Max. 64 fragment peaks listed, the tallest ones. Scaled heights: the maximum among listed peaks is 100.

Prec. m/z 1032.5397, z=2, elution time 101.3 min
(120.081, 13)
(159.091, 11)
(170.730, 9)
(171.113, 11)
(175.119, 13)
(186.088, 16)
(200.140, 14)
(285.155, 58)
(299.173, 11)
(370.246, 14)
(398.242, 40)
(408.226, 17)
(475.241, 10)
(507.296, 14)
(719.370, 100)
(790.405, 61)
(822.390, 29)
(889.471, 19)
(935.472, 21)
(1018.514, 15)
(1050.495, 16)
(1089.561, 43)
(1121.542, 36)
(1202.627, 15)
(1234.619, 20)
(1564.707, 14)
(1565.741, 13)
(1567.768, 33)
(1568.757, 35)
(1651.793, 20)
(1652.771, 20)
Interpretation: VANLVDSYLAEVAPDVNFK, probability 99%
Calculated mass: 2063.0575 Da | Matched intensity: 61% | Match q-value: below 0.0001 | Source protein: Uncharacterized protein (A0A3Q7HW34) | Protein positions: 396-414 | Species: Solanum lycopersicum | Measured neutral mass: 2063.065 Da | Order not fixed by the main ion series: V1-A2, D6-Y8, P14-D15, N17-K19
Fragment ions: {"y3": 408.226, "y4": 507.296, "y6": 719.370, "y7": 790.405, "y8": 889.471, "y9": 1018.514, "y10": 1089.561, "y11": 1202.627, "y14": 1567.768, "b2": 171.113, "b3": 285.155, "b4": 398.242, "a4": 370.246, "ANL internal": 299.173, "Imm-F": 120.081}
Probably mixed in: NAGGLSNSELADIFAEWNR (2+, m/z 1032.49): y1 175.119, b2 186.088, y3 475.241, y6 822.390, y7 935.472, y8 1050.495, y9 1121.542, y10 1234.619

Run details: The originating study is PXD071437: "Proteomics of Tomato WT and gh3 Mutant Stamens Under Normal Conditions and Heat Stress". Species sampled: Solanum lycopersicum. Recorded for this sample: strain: Micro-Tom; material: stamens from 10 mm floral buds. The peptides come from proteins digested with trypsin. The spectra were recorded on Q Exactive.